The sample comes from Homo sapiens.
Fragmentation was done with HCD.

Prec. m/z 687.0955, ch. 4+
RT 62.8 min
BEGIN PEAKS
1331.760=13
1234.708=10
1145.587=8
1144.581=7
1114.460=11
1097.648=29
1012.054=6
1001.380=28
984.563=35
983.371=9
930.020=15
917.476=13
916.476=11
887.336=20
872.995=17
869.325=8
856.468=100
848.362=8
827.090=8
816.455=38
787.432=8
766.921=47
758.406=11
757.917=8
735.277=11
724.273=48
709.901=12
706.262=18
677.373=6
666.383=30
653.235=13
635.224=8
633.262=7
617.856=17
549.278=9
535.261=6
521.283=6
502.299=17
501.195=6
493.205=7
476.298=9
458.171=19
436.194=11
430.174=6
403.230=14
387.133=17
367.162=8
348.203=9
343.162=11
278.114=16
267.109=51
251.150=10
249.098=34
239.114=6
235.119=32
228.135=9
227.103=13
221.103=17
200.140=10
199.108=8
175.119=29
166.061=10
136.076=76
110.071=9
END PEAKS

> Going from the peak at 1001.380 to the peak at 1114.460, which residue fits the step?
The two peaks differ by 113.080; this matches leucine or isoleucine (L/I), residue mass 113.084.

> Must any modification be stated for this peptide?
Yes. Modification(s): carbamidomethylation on C5.

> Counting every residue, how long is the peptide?
A total of 23 residues.

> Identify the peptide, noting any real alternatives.
EHPEC(cam)AYNLVNSPHLKPAWVLDR
Confidence: high, 99%

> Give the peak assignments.
  856.468 y7
  136.076 immonium Y
  267.109 b2
  724.273 b6
  766.921 y13++
  816.455 y14++
  984.563 y8
  249.098 b2-H2O
  235.119 int(HP)
  666.383 y11++
  175.119 y1
  1097.648 y9
  1001.380 b8
  887.336 b7
  458.171 int(PEC(cam)A)
  706.262 b6-H2O
  387.133 int(PEC(cam))
  872.995 y15++
  502.299 y4
  617.856 y10++
  278.114 int(YN)
  930.020 y16++
  403.230 y3
  653.235 b5
  227.103 int(PE)
  1331.760 y11
  709.901 y12++
  436.194 int(NSPH)
  1114.460 b9
  735.277 int(PEC(cam)AYN)
  758.406 y13-NH3++
  251.150 int(HL)
  1234.708 y10
  200.140 int(NL-CO)
  983.371 b8-H2O
  110.071 immonium H
  348.203 int(PHL)
  476.298 int(PHLK)
  228.135 int(NL)
  827.090 y21+++
  757.917 y13-H2O++
  635.224 b5-H2O
  199.108 int(PE-CO)
  869.325 b7-H2O
  493.205 b4
  239.114 a2
  501.195 b8++

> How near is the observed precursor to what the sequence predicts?
Theoretical m/z = 687.0946, thus error = +1.3 ppm.

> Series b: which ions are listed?
b2, b4, b5, b6, b7, b8 and b9.

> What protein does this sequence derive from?
Glycogen debranching enzyme (AGL, P35573), residues 230 to 252.